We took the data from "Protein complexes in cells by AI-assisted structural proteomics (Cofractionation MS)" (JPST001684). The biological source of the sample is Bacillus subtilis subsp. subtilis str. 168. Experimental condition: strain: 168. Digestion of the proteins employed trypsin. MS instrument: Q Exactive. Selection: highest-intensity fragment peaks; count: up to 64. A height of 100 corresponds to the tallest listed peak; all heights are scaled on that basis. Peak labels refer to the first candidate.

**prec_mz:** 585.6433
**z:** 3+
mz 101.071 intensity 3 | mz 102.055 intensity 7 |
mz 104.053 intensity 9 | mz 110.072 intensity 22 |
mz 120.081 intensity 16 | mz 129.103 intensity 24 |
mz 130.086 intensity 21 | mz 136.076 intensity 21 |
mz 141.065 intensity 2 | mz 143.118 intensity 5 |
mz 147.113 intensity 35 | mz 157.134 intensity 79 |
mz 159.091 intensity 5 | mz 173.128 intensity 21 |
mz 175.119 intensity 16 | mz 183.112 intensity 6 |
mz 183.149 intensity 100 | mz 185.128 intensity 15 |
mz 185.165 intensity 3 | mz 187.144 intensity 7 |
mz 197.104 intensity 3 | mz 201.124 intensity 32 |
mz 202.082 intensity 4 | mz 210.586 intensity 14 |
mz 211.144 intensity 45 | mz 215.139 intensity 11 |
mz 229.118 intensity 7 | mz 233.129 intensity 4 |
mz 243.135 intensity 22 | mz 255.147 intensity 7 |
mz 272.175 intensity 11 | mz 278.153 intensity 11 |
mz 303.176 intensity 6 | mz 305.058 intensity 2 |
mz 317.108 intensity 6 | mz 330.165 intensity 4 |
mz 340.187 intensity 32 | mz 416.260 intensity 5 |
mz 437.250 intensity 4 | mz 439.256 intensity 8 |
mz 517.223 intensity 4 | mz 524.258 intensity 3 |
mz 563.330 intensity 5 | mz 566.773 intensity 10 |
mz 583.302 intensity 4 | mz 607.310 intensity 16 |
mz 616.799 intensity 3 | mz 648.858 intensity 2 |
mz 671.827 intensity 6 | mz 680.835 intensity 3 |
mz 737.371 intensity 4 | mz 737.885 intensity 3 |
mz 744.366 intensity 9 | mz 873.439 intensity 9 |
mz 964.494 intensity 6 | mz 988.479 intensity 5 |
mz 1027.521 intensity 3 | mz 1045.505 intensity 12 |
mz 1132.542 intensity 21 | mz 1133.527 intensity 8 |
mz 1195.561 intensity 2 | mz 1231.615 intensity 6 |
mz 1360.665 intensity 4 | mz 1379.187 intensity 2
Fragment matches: 102.055 -> imm E | 104.053 -> imm M | 110.072 -> imm H | 120.081 -> imm F | 129.103 -> y1-H2O | 130.086 -> y1-NH3 | 147.113 -> y1 | 157.134 -> a2 | 185.128 -> b2 | 278.153 -> y2 | 330.165 -> internal SEL | 340.187 -> internal PLE | 439.256 -> internal PLEV | 566.773 -> y10++ | 607.310 -> y5 | 671.827 -> y12-H2O++ | 680.835 -> y12++ | 737.371 -> y13++ | 744.366 -> y6 | 873.439 -> y7-H2O | 988.479 -> y8 | 1027.521 -> y9-H2O | 1045.505 -> y9 | 1132.542 -> y10 | 1231.615 -> y11 | 1360.665 -> y12
Ranked matches:
* AIPLEVSGPFHSELMK (prob. 0.99)
Modified residues: none | Calculated monoisotopic mass: 1753.9073 Da | Explained intensity: 48% | Protein match: Malonyl CoA-acyl carrier protein transacylase (fabD, P71019) | Protein positions: 191-206 | Taxon: Bacillus subtilis | Measured neutral mass: 1753.908 Da | Order taken from the database: A1-I2, P9-F10, S12-L14